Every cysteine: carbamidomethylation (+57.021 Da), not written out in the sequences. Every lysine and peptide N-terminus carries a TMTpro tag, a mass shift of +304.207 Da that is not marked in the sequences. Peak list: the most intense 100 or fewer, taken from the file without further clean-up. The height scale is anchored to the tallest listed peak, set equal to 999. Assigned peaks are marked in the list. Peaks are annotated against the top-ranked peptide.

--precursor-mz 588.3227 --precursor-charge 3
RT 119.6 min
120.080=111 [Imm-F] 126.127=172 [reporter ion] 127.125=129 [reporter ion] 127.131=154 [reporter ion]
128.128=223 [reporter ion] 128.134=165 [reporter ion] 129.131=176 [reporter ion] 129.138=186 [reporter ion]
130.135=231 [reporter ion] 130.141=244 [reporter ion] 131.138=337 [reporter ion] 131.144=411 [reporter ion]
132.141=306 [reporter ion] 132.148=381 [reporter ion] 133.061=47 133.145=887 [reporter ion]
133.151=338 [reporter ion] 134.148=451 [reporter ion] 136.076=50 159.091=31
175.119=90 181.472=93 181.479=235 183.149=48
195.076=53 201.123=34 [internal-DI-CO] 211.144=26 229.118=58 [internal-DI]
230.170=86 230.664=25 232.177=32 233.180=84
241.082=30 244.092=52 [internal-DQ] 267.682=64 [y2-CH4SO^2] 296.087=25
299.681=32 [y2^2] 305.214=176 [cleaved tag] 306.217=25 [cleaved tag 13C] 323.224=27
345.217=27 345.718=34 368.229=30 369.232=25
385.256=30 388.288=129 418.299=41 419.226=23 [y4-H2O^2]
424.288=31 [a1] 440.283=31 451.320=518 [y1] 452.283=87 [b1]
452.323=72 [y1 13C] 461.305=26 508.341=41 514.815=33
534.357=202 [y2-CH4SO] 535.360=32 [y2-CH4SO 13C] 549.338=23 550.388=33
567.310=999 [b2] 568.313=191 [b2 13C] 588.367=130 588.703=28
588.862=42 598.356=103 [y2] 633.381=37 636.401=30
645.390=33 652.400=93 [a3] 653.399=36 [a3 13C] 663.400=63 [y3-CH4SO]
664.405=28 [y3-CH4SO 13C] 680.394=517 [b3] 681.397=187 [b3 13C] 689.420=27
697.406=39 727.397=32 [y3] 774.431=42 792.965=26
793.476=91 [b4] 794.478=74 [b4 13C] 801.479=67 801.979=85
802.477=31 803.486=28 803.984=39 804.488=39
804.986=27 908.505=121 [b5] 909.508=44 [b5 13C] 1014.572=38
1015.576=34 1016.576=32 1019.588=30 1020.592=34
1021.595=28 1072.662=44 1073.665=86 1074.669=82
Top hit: FDILDQEM[Oxidation]K
Chance of being right: 0.99
Formula: C66[13C]14H129N13[15N]4O24S; Cleavages seen: 8 of 8; Measured neutral mass: 1761.946 Da; Order not shown by the fragments: none

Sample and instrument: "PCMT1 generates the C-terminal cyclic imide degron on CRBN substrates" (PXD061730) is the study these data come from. The study covers Homo sapiens and Mus musculus. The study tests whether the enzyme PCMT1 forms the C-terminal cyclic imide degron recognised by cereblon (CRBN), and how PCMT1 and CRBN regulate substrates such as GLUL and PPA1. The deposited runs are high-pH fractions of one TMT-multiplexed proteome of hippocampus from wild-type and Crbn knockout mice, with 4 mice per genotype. Sample details: run type: fraction series; material: hippocampus; tmt channels: wild type and Crbn knockout mice (4 each); fraction: 7. Digestion enzyme: trypsin. How were the spectra acquired? On Orbitrap Eclipse, using HCD.